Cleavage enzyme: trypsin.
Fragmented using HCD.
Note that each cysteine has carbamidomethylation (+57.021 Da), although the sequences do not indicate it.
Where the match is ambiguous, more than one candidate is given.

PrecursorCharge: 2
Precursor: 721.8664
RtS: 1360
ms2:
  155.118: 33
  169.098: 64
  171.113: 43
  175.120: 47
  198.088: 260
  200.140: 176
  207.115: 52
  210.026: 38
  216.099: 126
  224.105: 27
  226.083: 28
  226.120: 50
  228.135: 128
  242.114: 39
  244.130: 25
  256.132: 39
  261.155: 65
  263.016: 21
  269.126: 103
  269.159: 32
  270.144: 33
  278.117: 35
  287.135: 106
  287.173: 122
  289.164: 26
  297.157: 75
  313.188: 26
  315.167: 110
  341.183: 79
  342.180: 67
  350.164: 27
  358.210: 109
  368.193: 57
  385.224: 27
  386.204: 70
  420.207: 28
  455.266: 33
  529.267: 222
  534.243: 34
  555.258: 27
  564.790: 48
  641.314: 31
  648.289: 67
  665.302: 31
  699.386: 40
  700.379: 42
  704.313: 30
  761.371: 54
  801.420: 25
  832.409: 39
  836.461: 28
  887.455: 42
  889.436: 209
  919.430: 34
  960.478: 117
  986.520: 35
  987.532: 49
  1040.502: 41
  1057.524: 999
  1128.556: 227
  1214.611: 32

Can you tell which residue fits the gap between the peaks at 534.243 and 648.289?
The gap is 114.046, which matches asparagine (N), residue mass 114.043.

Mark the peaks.
y1	175.120
y2	289.164
y3	420.207
y4	534.243
y5	648.289
y6	761.371
y7	832.409
y8	889.436
y9	960.478
y10	1057.524
y10 2+	529.267
y11	1128.556
y11 2+	564.790
b3	216.099
b4	315.167
b5	386.204
y10-NH3	1040.502
y13-NH3 2+	641.314
b3-H2O	198.088
b4-H2O	297.157
b5-H2O	368.193
a4	287.173
a5	358.210
internal AP	169.098
internal AV	171.113
internal LN-CO	200.140
internal PAG	226.120
internal LN	228.135
internal AGAL	313.188
internal LNN	342.180

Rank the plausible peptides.
1. GSAVAPAGALNNMNR - 99%

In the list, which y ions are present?
y1, y2, y3, y4, y5, y6, y7, y8, y9, y10 and y11.

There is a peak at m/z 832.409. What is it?
The peak at m/z 832.409 is assigned to y7, which represents the last 7 residues (ALNNMNR), charge 1+.

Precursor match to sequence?
With a calculated m/z of 721.8621, the error comes to +6.0 ppm.

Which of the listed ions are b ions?
b3, b4 and b5.